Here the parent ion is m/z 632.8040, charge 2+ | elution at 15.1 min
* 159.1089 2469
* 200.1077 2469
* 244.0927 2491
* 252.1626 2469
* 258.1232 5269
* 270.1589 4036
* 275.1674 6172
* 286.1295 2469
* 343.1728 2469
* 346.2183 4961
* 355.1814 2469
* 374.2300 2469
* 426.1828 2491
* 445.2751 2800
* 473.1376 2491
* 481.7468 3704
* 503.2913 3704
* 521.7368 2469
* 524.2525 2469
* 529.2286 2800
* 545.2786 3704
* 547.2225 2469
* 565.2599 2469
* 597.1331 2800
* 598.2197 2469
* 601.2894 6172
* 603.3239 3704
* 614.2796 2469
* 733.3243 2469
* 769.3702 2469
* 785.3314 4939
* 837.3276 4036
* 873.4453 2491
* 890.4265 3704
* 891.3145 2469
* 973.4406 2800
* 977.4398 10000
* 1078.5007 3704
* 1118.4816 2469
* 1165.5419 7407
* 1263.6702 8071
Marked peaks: {"275.1674": "y2", "445.2751": "y4", "890.4265": "y8", "977.4398": "y9", "1078.5007": "y10", "1118.4816": "b11", "1165.5419": "y11"}
Peptide call: VSTSSDNEVAQK 0.99
Modifications: none; Molecular formula: C50H85N15O23; Monoisotopic mass: 1263.5943 Da; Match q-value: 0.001; Precursor neutral mass: 1263.593 Da

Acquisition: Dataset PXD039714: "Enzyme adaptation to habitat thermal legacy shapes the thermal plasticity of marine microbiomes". Experimental condition: organism: marine sediment microbial community; material: marine sediment proteome. Cleavage enzyme: trypsin. The instrument was TripleTOF 5600.